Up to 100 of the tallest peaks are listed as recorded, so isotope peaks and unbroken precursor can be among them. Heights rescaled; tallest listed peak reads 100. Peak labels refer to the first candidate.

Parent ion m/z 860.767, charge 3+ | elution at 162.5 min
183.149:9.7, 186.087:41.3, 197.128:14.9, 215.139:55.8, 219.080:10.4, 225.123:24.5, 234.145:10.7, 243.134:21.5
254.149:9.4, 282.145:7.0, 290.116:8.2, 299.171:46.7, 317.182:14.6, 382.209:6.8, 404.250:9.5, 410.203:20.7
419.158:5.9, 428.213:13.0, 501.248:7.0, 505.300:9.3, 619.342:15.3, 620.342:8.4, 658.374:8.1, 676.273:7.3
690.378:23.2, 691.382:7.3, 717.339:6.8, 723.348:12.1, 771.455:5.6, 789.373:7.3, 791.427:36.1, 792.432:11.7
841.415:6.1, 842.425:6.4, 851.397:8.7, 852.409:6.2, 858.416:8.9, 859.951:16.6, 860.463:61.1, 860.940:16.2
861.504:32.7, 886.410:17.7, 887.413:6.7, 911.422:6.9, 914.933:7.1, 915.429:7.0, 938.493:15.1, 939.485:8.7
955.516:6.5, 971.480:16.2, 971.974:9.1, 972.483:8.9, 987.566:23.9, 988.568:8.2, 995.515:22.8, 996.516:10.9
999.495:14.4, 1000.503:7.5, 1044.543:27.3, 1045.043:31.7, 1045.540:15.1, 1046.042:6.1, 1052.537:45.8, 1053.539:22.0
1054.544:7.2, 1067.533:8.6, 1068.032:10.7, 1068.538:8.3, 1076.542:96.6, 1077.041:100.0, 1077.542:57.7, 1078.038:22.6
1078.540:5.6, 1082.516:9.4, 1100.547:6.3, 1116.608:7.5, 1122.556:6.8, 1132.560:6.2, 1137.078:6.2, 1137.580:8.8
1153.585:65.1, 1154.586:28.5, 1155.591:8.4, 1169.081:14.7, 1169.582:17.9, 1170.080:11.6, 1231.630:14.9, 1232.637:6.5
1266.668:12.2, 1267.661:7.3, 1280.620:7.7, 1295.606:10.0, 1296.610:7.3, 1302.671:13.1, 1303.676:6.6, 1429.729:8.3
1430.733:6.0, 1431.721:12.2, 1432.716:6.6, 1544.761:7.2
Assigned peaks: no ion series assigned
Putative IDs: no confident match
Precursor neutral mass: 2579.279 Da

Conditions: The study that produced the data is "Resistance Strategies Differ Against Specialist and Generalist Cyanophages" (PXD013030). The sample was digested using trypsin. Acquisition: HCD on Q Exactive.